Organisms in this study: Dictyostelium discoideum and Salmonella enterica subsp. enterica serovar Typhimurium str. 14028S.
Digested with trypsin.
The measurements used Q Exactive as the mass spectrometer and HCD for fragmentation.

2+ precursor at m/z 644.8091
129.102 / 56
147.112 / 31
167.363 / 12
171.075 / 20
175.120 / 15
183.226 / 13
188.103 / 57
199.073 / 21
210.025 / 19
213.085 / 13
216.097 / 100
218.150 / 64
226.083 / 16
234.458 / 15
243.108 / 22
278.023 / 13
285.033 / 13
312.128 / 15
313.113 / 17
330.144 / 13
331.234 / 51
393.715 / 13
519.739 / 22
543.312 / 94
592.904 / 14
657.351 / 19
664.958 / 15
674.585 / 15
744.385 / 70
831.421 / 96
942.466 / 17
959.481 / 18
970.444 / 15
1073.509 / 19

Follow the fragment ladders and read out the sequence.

Precursor: m/z 644.8091; charge: 2+; neutral mass: 1287.604 Da.

y-ion series, C-terminus onward, starting at 19.018 (water plus a proton):
y1 147.112: +128.094 = K
y2 218.150: +71.038 = A
y3 331.234: +113.084 = L/I
y5 543.312: +212.078 = tentatively D + P, order unknown
y6 657.351: +114.039 = N
y7 744.385: +87.034 = S
y8 831.421: +87.036 = S
y9 959.481: +128.060 = Q
y10 1073.509: +114.028 = N
End of the y ladder to MH+: 215.10 = tentatively N + T, or Q + S, order unknown

Take a proton (1.007) as the start and read the b series from the N-terminus:
b2 216.097: +215.090 = tentatively N + T, or Q + S, order unknown
b3 330.144: +114.047 = N

Sequence with mass gaps: {215.090}NQSSN{212.078}LAK. Read L as L or I.

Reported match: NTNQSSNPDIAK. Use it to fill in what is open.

215.090 Da is NT, whose residues add up to 215.091.
212.078 Da is PD, whose residues add up to 212.080.
Peptide mass: 1287.606 Da (calculated).

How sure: almost certain
Fragment matches: y1 (147.112); y2 (218.150); y3 (331.234); y5 (543.312); y6 (657.351); y7 (744.385); y8 (831.421); y9 (959.481); y10 (1073.509); b2 (216.097); b3 (330.144); y1-H2O (129.102); y9-NH3 (942.466); b2-NH3 (199.073); b3-H2O (312.128); b3-NH3 (313.113); a2 (188.103); int. PD (213.085); int. NQ (243.108)